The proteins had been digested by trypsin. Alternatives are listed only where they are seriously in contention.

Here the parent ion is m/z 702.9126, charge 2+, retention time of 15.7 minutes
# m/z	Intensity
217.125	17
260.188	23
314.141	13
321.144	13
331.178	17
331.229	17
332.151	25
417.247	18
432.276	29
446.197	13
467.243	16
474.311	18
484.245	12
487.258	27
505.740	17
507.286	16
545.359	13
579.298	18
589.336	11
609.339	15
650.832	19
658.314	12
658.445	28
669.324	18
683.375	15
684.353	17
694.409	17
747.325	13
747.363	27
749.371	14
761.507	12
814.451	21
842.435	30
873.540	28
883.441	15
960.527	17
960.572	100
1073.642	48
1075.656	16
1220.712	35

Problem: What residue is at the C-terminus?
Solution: Lysine, written K.

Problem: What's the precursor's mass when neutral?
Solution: The value is 1403.811 Da, the product of (m/z − 1.00728) and 2.

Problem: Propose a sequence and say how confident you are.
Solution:
* SPFISNTIITALK: confident, 99%

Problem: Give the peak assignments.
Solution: 314.141 b3-H2O, 331.229 y3, 332.151 b3, 432.276 y4, 545.359 y5, 658.445 y6, 747.363 b7, 842.435 b8-H2O, 873.540 y8, 960.572 y9, 1073.642 y10, 1220.712 y11

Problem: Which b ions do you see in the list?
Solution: b3 and b7.

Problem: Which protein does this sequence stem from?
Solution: 3 beta-hydroxysteroid dehydrogenase/Delta 5-->4-isomerase type 6 (Hsd3b6, O35469), residues 195 to 207.

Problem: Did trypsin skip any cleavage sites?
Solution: The peptide contains none.

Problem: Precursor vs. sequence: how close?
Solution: Calc. m/z 702.9085, error +5.9 ppm.